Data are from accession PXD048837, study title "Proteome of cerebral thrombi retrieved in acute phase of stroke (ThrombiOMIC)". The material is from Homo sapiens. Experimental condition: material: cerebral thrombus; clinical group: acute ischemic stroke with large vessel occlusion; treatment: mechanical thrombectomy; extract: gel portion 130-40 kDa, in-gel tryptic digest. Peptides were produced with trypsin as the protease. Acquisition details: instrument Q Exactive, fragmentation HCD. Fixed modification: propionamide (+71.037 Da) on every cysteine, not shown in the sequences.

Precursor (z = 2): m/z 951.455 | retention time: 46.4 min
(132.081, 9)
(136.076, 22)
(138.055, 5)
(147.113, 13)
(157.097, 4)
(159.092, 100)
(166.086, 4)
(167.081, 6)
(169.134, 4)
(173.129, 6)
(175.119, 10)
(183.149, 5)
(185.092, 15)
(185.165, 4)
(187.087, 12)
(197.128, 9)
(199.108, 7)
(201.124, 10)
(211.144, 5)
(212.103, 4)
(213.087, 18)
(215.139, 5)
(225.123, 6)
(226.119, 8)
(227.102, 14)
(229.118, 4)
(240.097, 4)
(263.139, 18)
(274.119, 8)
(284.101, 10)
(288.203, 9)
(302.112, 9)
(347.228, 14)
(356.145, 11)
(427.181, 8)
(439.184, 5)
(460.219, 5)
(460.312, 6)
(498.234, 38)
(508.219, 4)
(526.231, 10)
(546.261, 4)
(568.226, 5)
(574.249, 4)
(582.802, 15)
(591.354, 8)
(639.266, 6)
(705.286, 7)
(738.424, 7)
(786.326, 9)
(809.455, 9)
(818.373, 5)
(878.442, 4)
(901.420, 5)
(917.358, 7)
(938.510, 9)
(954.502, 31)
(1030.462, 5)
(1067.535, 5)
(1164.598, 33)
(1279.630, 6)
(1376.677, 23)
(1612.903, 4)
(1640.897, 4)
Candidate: (-17.03)-QLDWPDPEEAFMITVK
Match probability: 0.99
Could also be: -
Explained intensity: 66%
Bond coverage: 12 of 15
Protein match: Protein unc-13 homolog D (UNC13D, Q70J99)
Protein positions: 646-661
Measured neutral mass: 1900.895 Da
Peak annotations:
(132.081, 9) ?
(136.076, 22) ?
(138.055, 5) ?
(147.113, 13) y1
(157.097, 4) ?
(159.092, 100) W immonium
(166.086, 4) ?
(167.081, 6) ?
(169.134, 4) ?
(173.129, 6) internal TV-CO
(175.119, 10) ?
(183.149, 5) ?
(185.092, 15) internal PD-CO
(185.165, 4) ?
(187.087, 12) ?
(197.128, 9) a2
(199.108, 7) internal PE-CO
(201.124, 10) internal TV
(211.144, 5) ?
(212.103, 4) ?
(213.087, 18) internal PD
(215.139, 5) internal IT
(225.123, 6) b2
(226.119, 8) ?
(227.102, 14) internal PE
(229.118, 4) internal LD
(240.097, 4) ?
(263.139, 18) ?
(274.119, 8) internal DW-CO
(284.101, 10) ?
(288.203, 9) ?
(302.112, 9) internal DW
(347.228, 14) y3
(356.145, 11) internal PEE
(427.181, 8) internal PEEA
(439.184, 5) internal PDPE
(460.219, 5) ?
(460.312, 6) y4
(498.234, 38) a4
(508.219, 4) b4-H2O
(526.231, 10) b4
(546.261, 4) ?
(568.226, 5) internal PDPEE
(574.249, 4) internal PEEAF
(582.802, 15) y10^2+
(591.354, 8) y5
(639.266, 6) internal PDPEEA
(705.286, 7) ?
(738.424, 7) y6
(786.326, 9) ?
(809.455, 9) y7
(818.373, 5) ?
(878.442, 4) ?
(901.420, 5) ?
(917.358, 7) ?
(938.510, 9) y8
(954.502, 31) ?
(1030.462, 5) ?
(1067.535, 5) y9
(1164.598, 33) y10
(1279.630, 6) y11
(1376.677, 23) y12
(1612.903, 4) ?
(1640.897, 4) ?